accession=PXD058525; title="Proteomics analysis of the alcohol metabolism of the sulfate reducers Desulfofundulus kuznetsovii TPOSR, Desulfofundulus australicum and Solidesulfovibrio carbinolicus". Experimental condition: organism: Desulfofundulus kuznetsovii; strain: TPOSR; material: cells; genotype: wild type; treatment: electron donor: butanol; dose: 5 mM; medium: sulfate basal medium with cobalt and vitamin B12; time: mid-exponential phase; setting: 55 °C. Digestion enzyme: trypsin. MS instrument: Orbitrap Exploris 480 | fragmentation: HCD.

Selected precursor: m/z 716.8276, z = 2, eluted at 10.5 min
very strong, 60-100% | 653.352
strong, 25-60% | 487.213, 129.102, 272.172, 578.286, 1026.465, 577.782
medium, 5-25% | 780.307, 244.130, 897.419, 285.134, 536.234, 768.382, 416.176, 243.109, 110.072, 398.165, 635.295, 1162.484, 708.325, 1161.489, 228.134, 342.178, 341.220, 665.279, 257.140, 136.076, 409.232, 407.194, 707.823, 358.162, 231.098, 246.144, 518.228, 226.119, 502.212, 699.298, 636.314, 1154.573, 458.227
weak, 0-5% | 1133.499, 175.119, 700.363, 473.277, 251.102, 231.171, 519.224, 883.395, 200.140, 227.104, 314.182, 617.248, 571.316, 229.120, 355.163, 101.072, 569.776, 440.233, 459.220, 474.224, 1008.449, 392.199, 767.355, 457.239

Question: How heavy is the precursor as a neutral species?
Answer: 1431.641 Da [(m/z − 1.00728) × 2].

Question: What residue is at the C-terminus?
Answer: That is arginine (R).

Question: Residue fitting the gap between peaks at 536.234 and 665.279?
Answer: Here the gap is 129.045, a match for glutamate (E) with its residue mass of 129.043.

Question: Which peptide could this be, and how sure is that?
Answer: YDKEEDPFHPR
Conf.: confident, 99%

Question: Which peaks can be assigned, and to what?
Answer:
- y5, 653.352
- y2, 272.172
- y9++ M+1, 578.286
- y8, 1026.465
- y9++, 577.782
- b6, 780.307
- int. DK, 244.130
- y7, 897.419
- int. FH, 285.134
- b4, 536.234
- y6, 768.382
- imm(H), 110.072
- y10++, 635.295
- b9 M+1, 1162.484
- p-NH3++, 708.325
- b9, 1161.489
- b5, 665.279
- int. FH-CO, 257.140
- imm(Y), 136.076
- y3, 409.232
- b3, 407.194
- p-H2O++, 707.823
- b4-H2O, 518.228
- int. DKEE, 502.212
- y9, 1154.573
- a9, 1133.499
- y1, 175.119
- a2, 251.102
- y8-H2O, 1008.449
- y3-NH3, 392.199

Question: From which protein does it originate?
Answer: Heterodisulfide reductase subunit B (SAMN02745218_02308, A0A1M5BTH2, Desulfofundulus australicus), residues 164 to 174; the same sequence is also encoded elsewhere (other genes: 1).

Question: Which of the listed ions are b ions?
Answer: b3, b4, b5, b6 and b9.

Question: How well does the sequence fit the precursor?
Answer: The expected m/z is 716.8282, making the error -0.9 ppm.

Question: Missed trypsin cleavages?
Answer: Count: 1. Location: after K3.